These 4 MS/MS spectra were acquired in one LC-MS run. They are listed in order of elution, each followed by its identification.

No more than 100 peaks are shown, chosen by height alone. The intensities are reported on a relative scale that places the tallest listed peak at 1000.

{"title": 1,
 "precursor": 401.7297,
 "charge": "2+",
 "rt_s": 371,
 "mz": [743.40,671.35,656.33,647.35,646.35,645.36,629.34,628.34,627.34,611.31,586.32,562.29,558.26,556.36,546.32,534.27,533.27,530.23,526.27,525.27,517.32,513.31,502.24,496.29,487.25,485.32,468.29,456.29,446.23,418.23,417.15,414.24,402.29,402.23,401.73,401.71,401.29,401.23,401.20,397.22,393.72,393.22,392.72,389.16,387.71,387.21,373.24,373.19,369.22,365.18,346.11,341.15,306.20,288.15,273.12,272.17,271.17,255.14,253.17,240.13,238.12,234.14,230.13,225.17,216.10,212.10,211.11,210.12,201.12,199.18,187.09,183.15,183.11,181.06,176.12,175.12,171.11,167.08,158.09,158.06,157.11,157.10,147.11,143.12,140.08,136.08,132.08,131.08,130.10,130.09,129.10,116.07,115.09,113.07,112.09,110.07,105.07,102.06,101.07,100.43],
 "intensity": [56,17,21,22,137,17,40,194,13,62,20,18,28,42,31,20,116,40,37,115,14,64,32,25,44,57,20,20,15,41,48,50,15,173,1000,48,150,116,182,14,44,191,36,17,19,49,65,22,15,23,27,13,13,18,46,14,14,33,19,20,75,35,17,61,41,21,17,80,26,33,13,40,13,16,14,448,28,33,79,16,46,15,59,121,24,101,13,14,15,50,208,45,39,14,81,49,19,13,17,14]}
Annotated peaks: 112.09 immonium R-NH3, 157.11 y1-H2O+, 158.09 y1-NH3+, 175.12 y1+, 176.12 y1+ iso1, 253.17 b2-NH3+, 273.12 y2-NH3+, 392.72 prec-H2O++, 393.22 prec-NH3++, 393.72 prec-NH3++ iso1, 397.22 b4-NH3+, 401.73 prec++, 402.23 prec++ iso1, 414.24 b4+, 446.23 y4+, 485.32 a5+, 496.29 b5-NH3+, 513.31 b5+, 533.27 y5+, 534.27 y5+ iso1, 611.31 b6-NH3+, 628.34 b6+, 629.34 b6+ iso1, 646.35 y6+, 647.35 y6+ iso1
Proposed sequence: RISGVDR
ID confidence: 99%
Alternatives: none found
PTMs: none; Calculated monoisotopic mass: 801.4457 Da; Matched intensity: 50%; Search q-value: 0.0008; Source protein: NADH dehydrogenase [ubiquinone] 1 alpha subcomplex subunit 1 (NDUFA1, O15239); Organism: Homo sapiens; Order not fixed by the main ion series: none

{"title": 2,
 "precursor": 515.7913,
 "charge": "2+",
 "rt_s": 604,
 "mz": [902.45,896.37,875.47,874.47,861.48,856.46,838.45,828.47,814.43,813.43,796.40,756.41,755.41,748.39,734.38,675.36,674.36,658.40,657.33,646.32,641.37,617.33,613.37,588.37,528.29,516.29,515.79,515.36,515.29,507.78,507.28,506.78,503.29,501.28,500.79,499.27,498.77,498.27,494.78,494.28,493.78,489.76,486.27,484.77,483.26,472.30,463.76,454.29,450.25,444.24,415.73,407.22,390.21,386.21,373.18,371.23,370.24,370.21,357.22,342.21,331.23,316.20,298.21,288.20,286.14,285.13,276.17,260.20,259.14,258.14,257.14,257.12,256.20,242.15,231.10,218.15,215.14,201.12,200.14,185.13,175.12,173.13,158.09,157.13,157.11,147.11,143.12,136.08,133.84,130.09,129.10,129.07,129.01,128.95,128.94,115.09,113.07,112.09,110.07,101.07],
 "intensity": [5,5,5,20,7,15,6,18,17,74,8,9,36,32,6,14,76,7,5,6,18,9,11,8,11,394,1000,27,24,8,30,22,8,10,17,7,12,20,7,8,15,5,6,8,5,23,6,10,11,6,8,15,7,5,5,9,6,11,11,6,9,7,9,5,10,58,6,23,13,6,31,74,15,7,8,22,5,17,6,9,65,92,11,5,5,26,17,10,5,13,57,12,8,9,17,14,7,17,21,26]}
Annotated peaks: 112.09 immonium R-NH3, 157.11 y1-H2O+, 158.09 y1-NH3+, 173.13 a2+, 175.12 y1+, 201.12 b2+, 259.14 y2-NH3+, 276.17 y2+, 357.22 b3+, 373.18 y3-NH3+, 390.21 y3+, 407.22 y7-NH3++, 415.73 y7++, 463.76 y8-NH3++, 486.27 y4-NH3+, 503.29 y4+, 506.78 prec-H2O++, 507.28 prec-NH3++, 507.78 prec-NH3++ iso1, 515.79 prec++, 516.29 prec++ iso1, 528.29 b5+, 613.37 a6+, 617.33 y5+, 641.37 b6+, 657.33 y6-NH3+, 674.36 y6+, 675.36 y6+ iso1, 755.41 b7+, 756.41 b7+ iso1, 813.43 y7-NH3+, 814.43 y7-NH3+ iso1, 828.47 a8+, 838.45 b8-H2O+, 856.46 b8+
Proposed sequence: SIRGNLNTR
ID confidence: 99%
Alternatives: none found
PTMs: none; Calculated monoisotopic mass: 1029.5679 Da; Matched intensity: 69%; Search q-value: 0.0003; Source protein: Porphobilinogen deaminase (HMBS, P08397); Organism: Homo sapiens; Order not fixed by the main ion series: S1-I2

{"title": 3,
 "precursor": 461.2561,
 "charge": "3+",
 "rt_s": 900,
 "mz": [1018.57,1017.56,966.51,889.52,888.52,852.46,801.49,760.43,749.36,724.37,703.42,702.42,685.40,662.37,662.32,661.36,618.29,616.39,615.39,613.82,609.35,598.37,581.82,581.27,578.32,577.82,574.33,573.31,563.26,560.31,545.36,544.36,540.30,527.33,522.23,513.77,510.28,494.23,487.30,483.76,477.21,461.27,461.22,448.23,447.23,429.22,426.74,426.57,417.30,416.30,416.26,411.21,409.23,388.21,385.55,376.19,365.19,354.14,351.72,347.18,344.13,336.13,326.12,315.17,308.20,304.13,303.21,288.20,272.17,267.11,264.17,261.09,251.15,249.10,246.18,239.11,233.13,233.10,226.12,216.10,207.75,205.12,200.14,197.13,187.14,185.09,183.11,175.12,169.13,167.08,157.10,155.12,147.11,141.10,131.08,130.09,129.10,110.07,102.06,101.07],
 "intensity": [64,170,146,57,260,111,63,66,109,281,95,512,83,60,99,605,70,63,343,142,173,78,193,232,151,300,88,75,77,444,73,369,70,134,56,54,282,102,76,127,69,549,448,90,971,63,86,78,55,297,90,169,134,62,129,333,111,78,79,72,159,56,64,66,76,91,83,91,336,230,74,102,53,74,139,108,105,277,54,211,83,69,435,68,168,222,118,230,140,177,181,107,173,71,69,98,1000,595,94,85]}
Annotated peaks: 101.07 immonium Q, 102.06 immonium E, 110.07 immonium H, 129.10 y1-H2O+, 130.09 y1-NH3+, 147.11 y1+, 200.14 a2+, 264.17 y4-NH3++, 303.21 y2+, 308.20 y5++, 336.13 internal-HES-H2O, 347.18 b3-H2O+, 351.72 y6++, 354.14 internal-HES, 365.19 b3+, 385.55 y10+++, 416.30 y3+, 417.30 y3+ iso1, 477.21 b4-NH3+, 494.23 b4+, 527.33 y4-NH3+, 544.36 y4+, 545.36 y4+ iso1, 563.26 b5-H2O+, 577.82 y10++, 578.32 y10++ iso1, 581.27 b5+, 598.37 y5-NH3+, 615.39 y5+, 616.39 y5+ iso1, 662.32 b6-H2O+, 685.40 y6-NH3+, 702.42 y6+, 703.42 y6+ iso1, 749.36 b7-H2O+, 801.49 y7+, 888.52 y8+, 889.52 y8+ iso1, 1017.56 y9+, 1018.57 y9+ iso1
Proposed sequence: NIHESVSAQIRK
ID confidence: 99%
Alternatives: none found
PTMs: none; Calculated monoisotopic mass: 1380.7474 Da; Matched intensity: 41%; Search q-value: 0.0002; Source protein: Calcium/calmodulin-dependent protein kinase type 1D (CAMK1D, Q8IU85); Organism: Homo sapiens; Order not fixed by the main ion series: N1-I2
Likely co-fragmented peptide: GVM[Oxidation]INKDVTHPR [z=3] - 157.10 b2+, 175.12 y1+, 272.17 y2+, 304.13 b3+, 409.23 y3+, 510.28 y4+, 609.35 y5+, 724.37 y6+, 852.46 y7+, 966.51 y8+

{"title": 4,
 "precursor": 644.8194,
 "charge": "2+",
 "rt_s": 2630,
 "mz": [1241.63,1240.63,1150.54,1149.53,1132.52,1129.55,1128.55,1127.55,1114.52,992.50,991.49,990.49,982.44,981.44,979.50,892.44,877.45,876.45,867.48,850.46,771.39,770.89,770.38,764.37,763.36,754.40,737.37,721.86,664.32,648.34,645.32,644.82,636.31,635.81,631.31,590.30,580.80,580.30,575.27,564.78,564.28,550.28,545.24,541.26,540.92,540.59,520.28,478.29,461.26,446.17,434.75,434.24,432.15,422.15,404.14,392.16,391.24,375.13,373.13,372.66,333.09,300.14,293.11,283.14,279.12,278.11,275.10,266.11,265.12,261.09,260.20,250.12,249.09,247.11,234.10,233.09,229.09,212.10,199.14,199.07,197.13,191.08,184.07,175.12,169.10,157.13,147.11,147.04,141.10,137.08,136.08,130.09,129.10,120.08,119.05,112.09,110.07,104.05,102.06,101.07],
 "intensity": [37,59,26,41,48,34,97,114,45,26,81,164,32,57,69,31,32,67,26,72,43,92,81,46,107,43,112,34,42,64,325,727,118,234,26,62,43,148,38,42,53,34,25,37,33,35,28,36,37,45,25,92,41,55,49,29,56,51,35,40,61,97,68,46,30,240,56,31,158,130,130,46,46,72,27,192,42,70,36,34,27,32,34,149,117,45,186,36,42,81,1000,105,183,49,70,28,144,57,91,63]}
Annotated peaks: 102.06 a1+, 112.09 immonium R-NH3, 120.08 immonium F, 136.08 immonium Y, 137.08 immonium Y iso1, 175.12 y1+, 265.12 a2+, 275.10 b2-H2O+, 293.11 b2+, 404.14 b3-H2O+, 422.15 b3+, 434.24 y6++, 434.75 y6++ iso1, 461.26 y3-NH3+, 478.29 y3+, 580.30 y8++, 580.80 y8++ iso1, 590.30 y4-NH3+, 635.81 prec-H2O++, 636.31 prec-H2O++ iso1, 644.82 prec++, 645.32 prec++ iso1, 737.37 y5-NH3+, 754.40 y5+, 850.46 y6-NH3+, 867.48 y6+, 979.50 y7-NH3+, 1114.52 b8+
Proposed sequence: EYELFEFRR
ID confidence: 99%
Alternatives: none found
PTMs: none; Calculated monoisotopic mass: 1287.6248 Da; Matched intensity: 47%; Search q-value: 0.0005; Source protein: Vacuolar protein sorting-associated protein 45 (VPS45, Q9NRW7); Organism: Homo sapiens; Order not fixed by the main ion series: F5-E6, F7-R8
Likely co-fragmented peptide: YNNPAMLHNIDQEMLK [z=3] - 147.11 y1+, 260.20 y2+, 278.11 b2+, 391.24 y3+, 392.16 b3+, 520.28 y4+, 648.34 y5+, 763.36 y6+, 876.45 y7+, 990.49 y8+, 1127.55 y9+, 1240.63 y10+

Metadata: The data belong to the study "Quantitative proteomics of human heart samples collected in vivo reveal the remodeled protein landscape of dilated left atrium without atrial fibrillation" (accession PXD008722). Derived from Homo sapiens. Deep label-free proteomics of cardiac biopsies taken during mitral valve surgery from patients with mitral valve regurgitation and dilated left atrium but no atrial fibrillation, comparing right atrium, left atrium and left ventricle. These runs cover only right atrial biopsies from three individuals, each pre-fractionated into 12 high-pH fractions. Conditions of this sample: material: right atrium biopsy; clinical group: mitral valve regurgitation; fraction: 3. Proteins were cut into peptides with trypsin. The instrument was Q Exactive, and the fragmentation method was HCD.